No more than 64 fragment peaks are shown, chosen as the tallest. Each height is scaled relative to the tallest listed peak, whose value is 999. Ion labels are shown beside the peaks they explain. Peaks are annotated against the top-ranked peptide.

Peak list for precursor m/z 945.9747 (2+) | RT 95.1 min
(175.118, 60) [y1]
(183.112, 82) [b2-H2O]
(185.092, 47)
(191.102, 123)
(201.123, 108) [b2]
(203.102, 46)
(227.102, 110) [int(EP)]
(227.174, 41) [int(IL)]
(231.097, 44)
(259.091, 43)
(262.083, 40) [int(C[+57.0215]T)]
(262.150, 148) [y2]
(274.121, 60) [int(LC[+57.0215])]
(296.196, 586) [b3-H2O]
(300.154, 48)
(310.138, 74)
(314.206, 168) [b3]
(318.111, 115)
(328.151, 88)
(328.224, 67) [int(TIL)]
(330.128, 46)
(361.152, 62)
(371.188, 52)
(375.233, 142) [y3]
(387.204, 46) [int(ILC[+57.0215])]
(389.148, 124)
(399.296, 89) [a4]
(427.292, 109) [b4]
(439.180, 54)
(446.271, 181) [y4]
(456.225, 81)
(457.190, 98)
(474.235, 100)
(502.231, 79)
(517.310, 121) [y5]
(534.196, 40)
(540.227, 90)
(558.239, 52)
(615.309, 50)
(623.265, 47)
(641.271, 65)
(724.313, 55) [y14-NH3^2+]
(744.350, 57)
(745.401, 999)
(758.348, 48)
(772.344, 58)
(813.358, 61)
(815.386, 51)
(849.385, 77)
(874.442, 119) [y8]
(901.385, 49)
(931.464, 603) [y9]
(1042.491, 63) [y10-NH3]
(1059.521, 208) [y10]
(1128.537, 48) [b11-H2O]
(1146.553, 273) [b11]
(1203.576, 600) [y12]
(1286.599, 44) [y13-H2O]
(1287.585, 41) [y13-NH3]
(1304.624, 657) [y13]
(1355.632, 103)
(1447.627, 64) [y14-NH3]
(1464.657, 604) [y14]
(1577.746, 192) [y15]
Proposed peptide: VTILC[+57.0215]TGSQGEPMAALSR (99%)
PTMs: carbamidomethylation on C5
Explained intensity: 64%
Backbone bonds with an ion: 14 of 17
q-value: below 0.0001
Measured neutral mass: 1889.935 Da

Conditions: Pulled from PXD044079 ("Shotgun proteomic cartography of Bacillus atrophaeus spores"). Derived from Bacillus atrophaeus ATCC 9372. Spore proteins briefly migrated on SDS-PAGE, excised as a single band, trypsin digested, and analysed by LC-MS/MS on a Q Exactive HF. The digesting enzyme was trypsin. Acquired on Q Exactive HF.